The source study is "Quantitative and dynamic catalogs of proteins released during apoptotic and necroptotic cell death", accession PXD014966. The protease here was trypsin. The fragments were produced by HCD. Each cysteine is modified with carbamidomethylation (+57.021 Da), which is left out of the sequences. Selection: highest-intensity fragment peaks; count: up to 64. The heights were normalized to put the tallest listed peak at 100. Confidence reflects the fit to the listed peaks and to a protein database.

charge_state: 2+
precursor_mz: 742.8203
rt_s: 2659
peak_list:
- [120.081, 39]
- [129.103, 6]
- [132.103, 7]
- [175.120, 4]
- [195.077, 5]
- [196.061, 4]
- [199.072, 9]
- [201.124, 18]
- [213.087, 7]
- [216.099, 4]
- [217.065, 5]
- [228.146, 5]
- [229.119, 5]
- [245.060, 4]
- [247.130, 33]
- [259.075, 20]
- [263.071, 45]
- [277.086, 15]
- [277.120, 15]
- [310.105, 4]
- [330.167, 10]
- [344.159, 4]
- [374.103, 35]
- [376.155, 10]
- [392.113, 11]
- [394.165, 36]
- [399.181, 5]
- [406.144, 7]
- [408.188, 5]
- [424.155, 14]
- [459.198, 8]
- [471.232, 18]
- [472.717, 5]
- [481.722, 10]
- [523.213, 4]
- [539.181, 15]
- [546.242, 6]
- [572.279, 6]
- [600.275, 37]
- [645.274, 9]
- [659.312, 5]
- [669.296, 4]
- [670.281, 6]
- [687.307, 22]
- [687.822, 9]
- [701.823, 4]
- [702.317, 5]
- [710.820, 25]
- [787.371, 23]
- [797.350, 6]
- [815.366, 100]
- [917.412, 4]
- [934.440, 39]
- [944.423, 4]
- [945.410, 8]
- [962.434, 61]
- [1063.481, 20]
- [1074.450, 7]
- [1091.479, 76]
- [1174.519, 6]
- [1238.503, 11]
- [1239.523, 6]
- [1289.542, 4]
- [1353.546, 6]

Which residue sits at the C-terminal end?
Leucine or isoleucine [L/I].

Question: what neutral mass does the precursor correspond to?
The neutral mass is 1483.626 Da, from (m/z − 1.00728) × 2.

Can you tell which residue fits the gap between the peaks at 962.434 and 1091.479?
The interval measures 129.045 and matches glutamate (E), residue mass 129.043.

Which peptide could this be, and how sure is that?
RAGGEESQFEM[Oxidation]DI (99%)

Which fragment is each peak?
120.081 imm F
132.103 y(1)
216.099 int(SQ)
228.146 b(2)
229.119 y(2)-H2O
247.130 y(2)
259.075 int(EM[Oxidation]-H2O)
263.071 int(M[Oxidation]D)
277.086 int(EM[Oxidation])
277.120 int(FE)
330.167 y(3)-CH4SO
344.159 b(7)^2+
374.103 int(EM[Oxidation]D-H2O)
376.155 y(3)-H2O
392.113 int(EM[Oxidation]D)
394.165 y(3)
399.181 b(8)-H2O^2+
406.144 int(FEM[Oxidation]-H2O)
408.188 b(8)^2+
424.155 int(FEM[Oxidation])
471.232 b(5)
472.717 b(9)-H2O^2+
481.722 b(9)^2+
523.213 y(4)
539.181 int(FEM[Oxidation]D)
546.242 b(10)^2+
572.279 a(6)
600.275 b(6)
659.312 a(7)
669.296 b(7)-H2O
670.281 y(5)
687.307 b(7)
710.820 prec-CH4SO^2+
787.371 a(8)
797.350 b(8)-H2O
815.366 b(8)
934.440 a(9)
944.423 b(9)-H2O
945.410 b(9)-NH3
962.434 b(9)
1063.481 a(10)
1074.450 b(10)-NH3
1091.479 b(10)
1174.519 b(11)-CH4SO
1238.503 b(11)
1289.542 b(12)-CH4SO
1353.546 b(12)

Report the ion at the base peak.
The ion b(8) accounts for m/z 815.366: the first 8 residues (RAGGEESQ), charge 1+.